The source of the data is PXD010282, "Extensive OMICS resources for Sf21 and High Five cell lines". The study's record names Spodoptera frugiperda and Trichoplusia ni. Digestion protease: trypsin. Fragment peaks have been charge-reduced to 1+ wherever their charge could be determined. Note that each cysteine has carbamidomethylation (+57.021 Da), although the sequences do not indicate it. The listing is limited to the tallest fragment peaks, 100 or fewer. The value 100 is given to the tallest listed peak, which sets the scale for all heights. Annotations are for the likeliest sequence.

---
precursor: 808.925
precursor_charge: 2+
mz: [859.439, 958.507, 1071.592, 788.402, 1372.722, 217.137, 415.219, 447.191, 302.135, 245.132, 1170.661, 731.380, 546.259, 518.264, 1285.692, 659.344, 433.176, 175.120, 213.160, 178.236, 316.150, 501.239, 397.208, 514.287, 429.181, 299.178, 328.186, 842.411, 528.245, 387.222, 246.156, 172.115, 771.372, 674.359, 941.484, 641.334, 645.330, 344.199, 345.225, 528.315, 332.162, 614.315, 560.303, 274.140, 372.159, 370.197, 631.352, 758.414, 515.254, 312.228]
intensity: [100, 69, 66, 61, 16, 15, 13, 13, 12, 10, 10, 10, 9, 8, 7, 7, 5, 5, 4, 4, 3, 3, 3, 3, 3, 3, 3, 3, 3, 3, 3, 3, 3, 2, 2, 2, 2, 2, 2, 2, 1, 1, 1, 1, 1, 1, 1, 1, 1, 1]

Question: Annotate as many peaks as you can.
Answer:
y9	859.44
y10	958.51
y11	1071.59
y8	788.40
y14	1372.72
a2	217.14
internal LSDV	415.22
b4	447.19
internal SDV	302.14
b2	245.13
y12	1170.66
y7	731.38
b5	546.26
a5	518.26
y13	1285.69
b6	659.34
y1	175.12
internal VL	213.16
internal LSD	316.15
b4-H2O	429.18
internal DVL	328.19
y9-NH3	842.41
b5-H2O	528.25
y2	246.16
y8-NH3	771.37
y6	674.36
y10-NH3	941.48
b6-H2O	641.33
y3	345.23
b3	332.16
a6	631.35
b7	758.41
internal VLV	312.23

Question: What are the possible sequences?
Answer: MLSDVLVAGGNSQVAR
ID confidence: confident, 99%